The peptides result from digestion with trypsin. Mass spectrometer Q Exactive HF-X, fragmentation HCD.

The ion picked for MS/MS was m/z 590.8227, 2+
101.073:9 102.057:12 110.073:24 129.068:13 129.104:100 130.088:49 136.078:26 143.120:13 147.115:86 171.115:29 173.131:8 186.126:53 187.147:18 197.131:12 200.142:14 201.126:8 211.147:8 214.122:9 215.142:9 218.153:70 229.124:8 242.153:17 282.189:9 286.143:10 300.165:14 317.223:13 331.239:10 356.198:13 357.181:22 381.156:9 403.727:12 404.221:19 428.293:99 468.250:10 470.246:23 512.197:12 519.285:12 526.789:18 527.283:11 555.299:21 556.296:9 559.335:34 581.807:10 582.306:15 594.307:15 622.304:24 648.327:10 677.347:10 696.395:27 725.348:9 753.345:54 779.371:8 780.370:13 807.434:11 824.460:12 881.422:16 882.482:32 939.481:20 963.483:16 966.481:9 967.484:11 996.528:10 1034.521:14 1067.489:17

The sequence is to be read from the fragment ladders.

Precursor record: m/z 590.8227 | charge 2+ | neutral mass 1179.631 Da.

Reading from the C-terminal end, the y series starts at water plus a proton (19.018):
y1 147.115: +128.097 = K
y2 218.153: +71.038 = A
y3 331.239: +113.086 = L/I
y4 428.293: +97.054 = P
y5 559.335: +131.042 = M
y6 696.395: +137.060 = H
y7 824.460: +128.065 = Q
y8 939.481: +115.021 = D
Gap from the last y ion to MH+: 241.16 = a mass that would fit L/I + Q

b-ion series, N-terminus onward, starting at 1.007 (a proton):
b? 129.068: +128.061 = a mass that would fit Q, or A + G
b? 242.153: +113.085 = L/I
b? 357.181: +115.028 = D
b? 622.304: +265.123 = a mass that would fit H + Q
b? 753.345: +131.041 = M
b? 963.483: +210.138 = a mass that would fit L/I + P
b? 1034.521: +71.038 = A
MH+ less water exceeds the last b ion by 128.11, corresponding to K

These singly charged ions give only part of the sequence: [128.061]LDQHMPLAK. Read L as L or I.

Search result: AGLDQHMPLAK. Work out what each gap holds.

128.061 = AG (calculated 128.059)
Its calculated mass is 1179.607 Da, and the precursor gives 1179.631.

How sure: confident, 99%
Fragment assignments: y1+ +K (147.115) | y2+ +A (218.153) | y3+ +L (331.239) | y4+ +P (428.293) | y5+ +M (559.335) | y6+ +H (696.395) | y7+ +Q (824.460) | y8+ +D (939.481) | y8++ (470.246) | y9++ +L (526.789) | y10++ +G (555.299) | b2+ +AG (129.068) | b3+ +L (242.153) | b4+ +D (357.181) | b6+ +QH (622.304) | b7+ +M (753.345) | b9+ +PL (963.483) | b10+ +A (1034.521) | y1-H2O+ (129.104) | y1-NH3+ (130.088) | y2-H2O+ (200.142) | y2-NH3+ (201.126) | y7-NH3+ (807.434) | y7-NH3++ (404.221) | a2+ (101.073) | a6+ (594.307) | a7+ (725.348) | parent-NH3++ (582.306) | int. GL-CO (143.120) | int. GL (171.115) | int. PL (211.147) | int. LD (229.124) | int. GLD (286.143) | int. DQH (381.156) | int. DQHM (512.197) | imm. H (110.073)